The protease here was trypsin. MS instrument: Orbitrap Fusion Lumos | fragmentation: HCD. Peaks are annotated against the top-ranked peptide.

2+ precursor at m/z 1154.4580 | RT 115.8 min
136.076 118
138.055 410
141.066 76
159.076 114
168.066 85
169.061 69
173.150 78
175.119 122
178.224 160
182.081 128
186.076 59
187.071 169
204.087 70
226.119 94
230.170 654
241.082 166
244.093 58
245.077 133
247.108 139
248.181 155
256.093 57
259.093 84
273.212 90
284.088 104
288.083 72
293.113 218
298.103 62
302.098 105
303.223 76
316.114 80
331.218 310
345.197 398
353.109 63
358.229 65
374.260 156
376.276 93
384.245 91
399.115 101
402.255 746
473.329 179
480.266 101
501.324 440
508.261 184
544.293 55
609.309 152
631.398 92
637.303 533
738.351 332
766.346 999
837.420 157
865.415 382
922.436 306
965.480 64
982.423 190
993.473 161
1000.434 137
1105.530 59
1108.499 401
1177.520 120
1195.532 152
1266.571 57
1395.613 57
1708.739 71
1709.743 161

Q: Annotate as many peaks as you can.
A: 182.081 y1 +Y, 345.197 b1 +[TMT6plex]-D, 508.261 b2 +Y, 637.303 b3 +E, 766.346 b4 +E, 865.415 b5 +V, 922.436 b6 +G, 993.473 b7 +A, 1108.499 b8 +D, 1195.532 b9 +S, 1266.571 b10 +A, 1395.613 b11 +E, 293.113 y2-H2O, 1177.520 b9-H2O, 480.266 a2, 609.309 a3, 738.351 a4, 837.420 a5, 965.480 a7, 244.093 GAD internal, 284.088 EGD-H2O internal, 288.083 GDD internal, 298.103 EGE-H2O internal, 302.098 EGD internal, 316.114 EGE internal, 136.076 Y immonium, 230.170 intact tag

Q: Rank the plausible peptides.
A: {"[TMT6plex]-DYEEVGADSAEGDDEGEEY": 0.99}

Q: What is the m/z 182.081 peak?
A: The ion y1 gives the peak at m/z 182.081; it corresponds to the last residue (Y), charge 1+.